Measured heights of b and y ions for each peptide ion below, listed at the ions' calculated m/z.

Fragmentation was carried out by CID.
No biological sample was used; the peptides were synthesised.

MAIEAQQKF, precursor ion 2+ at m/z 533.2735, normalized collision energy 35
166.0863|333 y1
203.0849|167 b2
294.1812|1000 y2
316.1689|250 b3
375.6927|28 y6++
422.2398|111 y3
432.2347|250 y7++
445.2115|139 b4
450.7340|500 b8++
467.7533|556 y8++
516.2487|417 b5
550.2984|56 y4
621.3355|167 y5
644.3073|139 b6
750.3781|333 y6
772.3658|306 b7
863.4622|194 y7
900.4608|278 b8
934.4993|83 y8

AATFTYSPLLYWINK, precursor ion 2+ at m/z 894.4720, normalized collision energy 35
261.1557|40 y2
374.2398|120 y3
391.1976|20 b4
475.2789|20 y7++
492.2453|60 b5
560.3191|630 y4
655.3086|130 b6
699.3768|20 y11++
723.3824|450 y5
742.3406|110 b7
772.9110|100 y12++
823.4349|150 y13++
836.4665|130 y6
839.3934|10 b8
949.5505|30 y7
952.4775|40 b9
1046.6033|860 y8
1065.5615|150 b10
1133.6354|1000 y9
1228.6249|220 b11
1296.6987|430 y10
1397.7463|310 y11
1414.7042|70 b12
1527.7882|70 b13
1544.8148|40 y12
1641.8312|30 b14

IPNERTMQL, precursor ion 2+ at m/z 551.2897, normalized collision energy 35
211.1441|10 b2
260.1605|30 y2
421.7131|10 b7++
446.2213|10 y7++
454.2296|40 b4
485.7424|190 b8++
494.7477|1000 y8++
610.3307|20 b5
648.3497|30 y5
711.3784|10 b6
777.3923|20 y6
842.4189|70 b7
891.4353|100 y7
970.4775|10 b8
988.4880|60 y8

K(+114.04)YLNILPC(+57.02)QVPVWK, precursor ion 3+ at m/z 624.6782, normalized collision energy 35
333.1921|10 y2
373.7134|10 b5++
430.2554|240 b6++
432.2605|10 y3
507.2655|1000 y8++
529.3133|100 y4
558.7972|20 b8++
563.8075|30 y9++
633.3355|20 b4
672.3607|120 b10++
720.8870|90 b11++
746.4196|320 b5
756.4403|20 y6
770.4213|20 b12++
859.5036|470 b6
863.4609|70 b13++
1013.5237|370 y8

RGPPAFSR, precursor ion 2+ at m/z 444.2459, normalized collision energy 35
175.1190|290 y1
214.1299|110 b2
262.1510|50 y2
289.1583|40 y5++
311.1826|20 b3
337.6847|380 y6++
357.1901|40 b7++
366.1954|20 y7++
408.2354|20 b4
409.2194|60 y3
479.2725|450 b5
480.2565|140 y4
577.3093|210 y5
626.3409|650 b6
674.3621|670 y6
713.3729|550 b7
731.3835|1000 y7

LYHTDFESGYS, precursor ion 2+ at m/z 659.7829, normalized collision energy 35
269.1132|30 y2
326.1347|20 y3
389.1819|10 b6++
413.1667|40 y4
414.2136|30 b3
497.2193|40 b8++
515.2612|10 b4
521.7092|10 y9++
525.7300|70 b9++
542.2093|40 y5
603.2409|30 y10++
607.2617|1000 b10++
630.2882|30 b5
689.2777|20 y6
777.3566|40 b6
905.3523|10 y8
906.3992|140 b7
993.4312|70 b8
1042.4113|20 y9
1050.4528|180 b9
1213.5160|30 b10

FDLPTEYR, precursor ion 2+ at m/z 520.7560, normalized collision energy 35
263.1026|200 b2
333.1663|60 y5++
338.1823|60 y2
376.1867|310 b3
389.7083|280 y6++
467.2249|20 y3
473.2395|10 b4
568.2725|50 y4
665.3253|1000 y5
703.3297|20 b6
778.4094|270 y6
893.4363|30 y7

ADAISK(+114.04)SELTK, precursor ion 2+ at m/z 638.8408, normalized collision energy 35
187.0713|20 b2
248.1605|60 y2
258.1085|170 b3
361.2445|60 y3
371.1925|90 b4
453.7482|90 y7++
458.2245|30 b5
490.2871|80 y4
510.2902|210 y8++
545.8088|470 y9++
577.3192|280 y5
603.3223|50 y10++
700.3624|100 b6
787.3945|50 b7
819.4570|210 y6
906.4891|1000 y7
916.4371|50 b8
1019.5731|90 y8
1029.5211|100 b9
1090.6102|20 y9
1130.5688|90 b10

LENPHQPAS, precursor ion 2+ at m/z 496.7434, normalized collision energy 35
243.1339|510 b2
274.1397|80 y3
357.1768|180 b3
375.6801|90 y7++
402.1983|90 y4
408.7036|30 b7++
440.2014|80 y8++
444.2221|1000 b8++
454.2296|20 b4
539.2573|230 y5
591.2885|40 b5
636.3100|530 y6
719.3471|150 b6
750.3529|790 y7
879.3955|80 y8
887.4370|40 b8

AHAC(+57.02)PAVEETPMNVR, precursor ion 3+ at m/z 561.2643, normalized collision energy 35
209.1033|40 b2
274.1874|20 y2
280.1404|10 b3
304.6341|80 b6++
308.6654|210 y5++
354.1683|180 b7++
359.1892|80 y6++
388.2303|30 y3
418.6896|170 b8++
423.7105|20 y7++
440.1711|40 b4
483.2109|290 b9++
488.2318|80 y8++
519.2708|70 y4
533.7347|1000 b10++
537.7661|40 y9++
573.2846|20 y10++
608.2609|140 b6
616.3235|650 y5
647.7814|10 b12++
704.8029|30 b13++
707.3293|230 b7
717.3712|160 y6
737.3448|10 y13++
754.3370|50 b14++
836.3719|90 b8
846.4138|80 y7
965.4146|50 b9
975.4564|50 y8
1066.4623|60 b10

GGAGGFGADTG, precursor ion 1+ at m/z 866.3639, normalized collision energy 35
420.1725|42 y5
447.1987|197 b6
504.2201|56 b7
567.2409|211 y6
575.2573|197 b8
624.2624|169 y7
681.2839|324 y8
690.2842|873 b9
752.3210|183 y9
791.3318|1000 b10
809.3424|14 y10